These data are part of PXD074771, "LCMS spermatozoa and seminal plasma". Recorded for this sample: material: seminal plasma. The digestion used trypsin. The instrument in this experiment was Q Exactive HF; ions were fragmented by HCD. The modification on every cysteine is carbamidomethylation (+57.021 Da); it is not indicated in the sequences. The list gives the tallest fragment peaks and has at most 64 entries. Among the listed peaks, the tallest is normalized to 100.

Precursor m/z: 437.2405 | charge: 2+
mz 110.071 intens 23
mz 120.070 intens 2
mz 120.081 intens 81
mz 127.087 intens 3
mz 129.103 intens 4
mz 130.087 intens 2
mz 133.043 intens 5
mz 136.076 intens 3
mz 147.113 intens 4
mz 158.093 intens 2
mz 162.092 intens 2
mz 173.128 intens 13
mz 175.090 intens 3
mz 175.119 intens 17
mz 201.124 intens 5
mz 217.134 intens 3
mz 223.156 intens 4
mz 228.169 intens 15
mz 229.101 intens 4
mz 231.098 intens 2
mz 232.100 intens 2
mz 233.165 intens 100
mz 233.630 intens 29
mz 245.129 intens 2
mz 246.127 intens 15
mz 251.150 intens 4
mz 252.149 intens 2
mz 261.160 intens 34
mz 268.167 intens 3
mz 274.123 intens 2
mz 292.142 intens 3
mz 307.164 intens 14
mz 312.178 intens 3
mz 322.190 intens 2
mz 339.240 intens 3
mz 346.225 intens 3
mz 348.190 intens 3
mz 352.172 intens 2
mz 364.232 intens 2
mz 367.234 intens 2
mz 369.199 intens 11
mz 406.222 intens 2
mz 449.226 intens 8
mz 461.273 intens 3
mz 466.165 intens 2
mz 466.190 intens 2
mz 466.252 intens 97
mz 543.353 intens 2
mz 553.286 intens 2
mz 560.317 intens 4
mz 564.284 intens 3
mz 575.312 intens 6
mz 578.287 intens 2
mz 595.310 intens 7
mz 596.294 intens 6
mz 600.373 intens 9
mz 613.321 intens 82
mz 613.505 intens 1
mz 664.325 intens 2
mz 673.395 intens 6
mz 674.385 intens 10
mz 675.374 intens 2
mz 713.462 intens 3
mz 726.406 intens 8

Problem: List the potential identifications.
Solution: FIFPGHR, 0.99

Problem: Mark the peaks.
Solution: 175.12 [y1]; 312.18 [y2]; 369.20 [y3]; 466.25 [y4]; 233.63 [y4²⁺]; 613.32 [y5]; 307.16 [y5²⁺]; 726.41 [y6]; 261.16 [b2]; 158.09 [y1-NH3]; 352.17 [y3-NH3]; 449.23 [y4-NH3]; 596.29 [y5-NH3]; 233.17 [a2]; 217.13 [FP-CO internal]; 245.13 [FP internal]; 292.14 [PGH internal]; 110.07 [Imm-H]; 120.08 [Imm-F]

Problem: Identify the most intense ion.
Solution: m/z 233.165 is identified as a2, representing the first 2 residues (FI), charge 1+, minus CO.

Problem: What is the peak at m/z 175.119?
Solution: The ion at m/z 175.119 is y1, corresponding to the last residue (R), charge 1+.